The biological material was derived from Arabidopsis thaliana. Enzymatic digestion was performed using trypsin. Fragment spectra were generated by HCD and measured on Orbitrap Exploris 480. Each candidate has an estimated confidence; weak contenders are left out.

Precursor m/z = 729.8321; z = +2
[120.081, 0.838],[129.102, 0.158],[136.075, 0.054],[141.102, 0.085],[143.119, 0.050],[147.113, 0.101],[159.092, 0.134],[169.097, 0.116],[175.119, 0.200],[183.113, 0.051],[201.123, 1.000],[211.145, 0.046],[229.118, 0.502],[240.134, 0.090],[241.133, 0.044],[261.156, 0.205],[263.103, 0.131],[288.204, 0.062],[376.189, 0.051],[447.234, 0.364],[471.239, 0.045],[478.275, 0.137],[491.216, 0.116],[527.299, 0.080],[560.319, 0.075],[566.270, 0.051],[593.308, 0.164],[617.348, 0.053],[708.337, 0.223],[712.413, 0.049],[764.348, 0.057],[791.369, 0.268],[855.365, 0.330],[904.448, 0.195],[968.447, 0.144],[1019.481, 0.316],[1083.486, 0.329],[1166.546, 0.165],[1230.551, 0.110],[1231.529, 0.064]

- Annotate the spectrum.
  - y1, 175.119
- y2, 288.204
- y3, 478.275
- y4, 593.308
- y5, 708.337
- y6, 855.365
- y7, 968.447
- y8, 1083.486
- y9, 1230.551
- b2, 229.118
- b3, 376.189
- b4, 491.216
- y6-CH4SO, 791.369
- y8-CH4SO, 1019.481
- y9-CH4SO, 1166.546
- a2, 201.123
- int. FD, 263.103
- immonium F, 120.081
- immonium W, 159.092

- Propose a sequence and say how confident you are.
  DLFDIM(+15.99)DDW(+3.99)LR (very likely)

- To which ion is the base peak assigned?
  m/z 201.123 is identified as a2, representing the first 2 residues (DL), charge 1+, minus CO.